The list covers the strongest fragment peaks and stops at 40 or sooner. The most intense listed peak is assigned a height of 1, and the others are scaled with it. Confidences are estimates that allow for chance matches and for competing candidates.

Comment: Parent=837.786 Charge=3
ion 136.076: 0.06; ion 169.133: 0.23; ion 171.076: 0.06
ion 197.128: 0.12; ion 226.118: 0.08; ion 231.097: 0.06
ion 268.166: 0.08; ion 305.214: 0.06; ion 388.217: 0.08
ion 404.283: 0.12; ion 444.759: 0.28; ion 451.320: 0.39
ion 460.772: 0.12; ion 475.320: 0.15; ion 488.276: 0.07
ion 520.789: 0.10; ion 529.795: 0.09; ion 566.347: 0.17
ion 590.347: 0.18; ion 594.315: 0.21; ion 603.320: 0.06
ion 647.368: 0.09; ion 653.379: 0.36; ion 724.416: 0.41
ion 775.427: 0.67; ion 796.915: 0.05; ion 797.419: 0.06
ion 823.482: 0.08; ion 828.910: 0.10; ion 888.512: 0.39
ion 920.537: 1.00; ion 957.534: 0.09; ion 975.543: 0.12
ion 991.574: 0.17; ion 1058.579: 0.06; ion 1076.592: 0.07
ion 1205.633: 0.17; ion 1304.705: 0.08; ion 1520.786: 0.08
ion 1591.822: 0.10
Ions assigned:
  920.537 y(6)
  775.427 b(5)
  724.416 y(4)
  451.320 y(1)
  888.512 b(6)
  653.379 y(3)
  169.133 int. PV-CO
  590.347 b(3)
  1205.633 b(9)
  991.574 y(7)
  566.347 y(2)
  475.320 b(2)
  460.772 y(6) 2+
  975.543 b(7)
  404.283 b(1)
  197.128 int. PV
  1591.822 b(13)
  647.368 b(4)
  957.534 b(7)-H2O
  1304.705 b(10)
  268.166 int. APV
  823.482 y(5)
  1520.786 b(12)
  1076.592 b(8)
  231.097 int. TE
  1058.579 b(8)-H2O
  305.214 whole tag
Peptide: [+304.2071]-VADGQISTEVSEAPVASDK[+304.2071] - 99%
Mods: a TMTpro tag on the N-terminus and a TMTpro tag on K19
Chemical formula: C95[13C]14H181N23[15N]4O39
Explained intensity: 81%
Cleavages seen: 17 of 18
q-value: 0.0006
Order not fixed by the main ion series: S11-E12

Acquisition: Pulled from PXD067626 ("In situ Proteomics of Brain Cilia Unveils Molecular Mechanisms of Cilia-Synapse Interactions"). Taxonomy: Mus musculus. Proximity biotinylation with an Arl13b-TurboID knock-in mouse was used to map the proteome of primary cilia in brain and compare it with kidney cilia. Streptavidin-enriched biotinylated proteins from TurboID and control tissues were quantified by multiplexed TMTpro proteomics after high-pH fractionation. Conditions of this sample: extract: streptavidin-enriched biotinylated proteins; fraction: fraction 3. Proteins were proteolysed with trypsin. MS2 fragmentation method: HCD.